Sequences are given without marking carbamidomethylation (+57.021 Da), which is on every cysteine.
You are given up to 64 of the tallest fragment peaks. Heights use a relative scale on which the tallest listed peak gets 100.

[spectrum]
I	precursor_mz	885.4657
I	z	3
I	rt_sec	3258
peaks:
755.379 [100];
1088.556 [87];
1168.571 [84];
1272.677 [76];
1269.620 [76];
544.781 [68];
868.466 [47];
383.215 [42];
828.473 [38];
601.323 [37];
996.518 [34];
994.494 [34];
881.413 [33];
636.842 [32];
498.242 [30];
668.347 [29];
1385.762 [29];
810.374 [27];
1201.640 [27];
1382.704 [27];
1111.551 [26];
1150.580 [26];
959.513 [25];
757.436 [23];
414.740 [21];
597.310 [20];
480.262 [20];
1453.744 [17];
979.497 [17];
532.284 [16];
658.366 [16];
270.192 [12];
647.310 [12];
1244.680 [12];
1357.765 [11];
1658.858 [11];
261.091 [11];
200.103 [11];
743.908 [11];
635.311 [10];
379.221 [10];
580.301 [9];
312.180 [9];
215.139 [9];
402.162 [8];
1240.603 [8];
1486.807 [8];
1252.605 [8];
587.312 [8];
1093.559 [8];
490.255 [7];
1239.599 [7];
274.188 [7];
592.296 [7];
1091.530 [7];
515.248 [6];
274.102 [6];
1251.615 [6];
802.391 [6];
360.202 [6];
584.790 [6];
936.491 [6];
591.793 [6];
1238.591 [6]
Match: RIPYQVAMELALTGDQLSAVDAHR
Confidence in the match: very high
PTMs: none | Share of listed intensity explained: 82% | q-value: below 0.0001 | Protein match: Enoyl-CoA hydratase (FRAAL3799, Q0RJ70) | Location: 146-169 | Species: Frankia alni
Peak annotations: 215.139: int(LT); 261.091: int(ME); 270.192: b2; 274.102: int(TGD); 312.180: y2; 379.221: b6^2+; 383.215: y3; 402.162: int(TGDQ); 414.740: b7^2+; 480.262: b8^2+; 490.255: y9-17^2+; 498.242: y4; 544.781: b9^2+; 584.790: y11^2+; 597.310: y5; 601.323: b10^2+; 635.311: y12^2+; 636.842: b11^2+; 658.366: b5; 668.347: y6; 743.908: b13^2+; 755.379: y7; 757.436: b6; 828.473: b7; 868.466: y8; 959.513: b8; 979.497: y9-17; 996.518: y9; 1088.556: b9; 1111.551: y10; 1168.571: y11; 1201.640: b10; 1244.680: a11; 1251.615: y12-18; 1269.620: y12; 1272.677: b11; 1357.765: a12; 1382.704: y13; 1385.762: b12; 1453.744: y14; 1486.807: b13; 1658.858: b15

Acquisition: The sample comes from Frankia alni ACN14a. The sample: strain: ACN14a. Proteins were proteolysed with trypsin. Instrument = Q Exactive.